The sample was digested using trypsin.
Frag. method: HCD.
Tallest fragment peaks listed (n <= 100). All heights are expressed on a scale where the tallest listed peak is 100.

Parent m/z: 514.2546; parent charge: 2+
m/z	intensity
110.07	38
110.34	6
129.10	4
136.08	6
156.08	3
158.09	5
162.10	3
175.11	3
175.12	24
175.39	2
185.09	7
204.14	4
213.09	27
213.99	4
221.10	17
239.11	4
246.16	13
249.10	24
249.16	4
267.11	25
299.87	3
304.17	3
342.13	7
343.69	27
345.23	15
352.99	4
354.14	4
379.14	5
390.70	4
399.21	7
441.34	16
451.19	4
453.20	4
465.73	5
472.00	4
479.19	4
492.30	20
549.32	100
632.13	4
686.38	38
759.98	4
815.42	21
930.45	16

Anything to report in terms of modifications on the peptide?
Nope.

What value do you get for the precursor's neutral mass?
(m/z − 1.00728) × 2 = 1026.495 Da.

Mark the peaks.
imm H at 110.07, y_1-NH3 at 158.09, y_1 at 175.12, a_2 at 185.09, b_2 at 213.09, internal EH-CO at 239.11, y_2 at 246.16, internal EH-H2O at 249.10, internal EH at 267.11, b_3 at 342.13, y_6++ at 343.69, y_3 at 345.23, y_7-H2O++ at 399.21, y_8++ at 465.73, b_4 at 479.19, y_4 at 492.30, y_5 at 549.32, y_6 at 686.38, y_7 at 815.42, y_8 at 930.45

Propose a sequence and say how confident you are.
  PDEHGFVAR, 0.99

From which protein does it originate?
Heat shock protein beta-6 (HSPB6, O14558), residues 107 to 115.

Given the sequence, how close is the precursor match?
The error is +6.2 ppm relative to the theoretical m/z of 514.2514.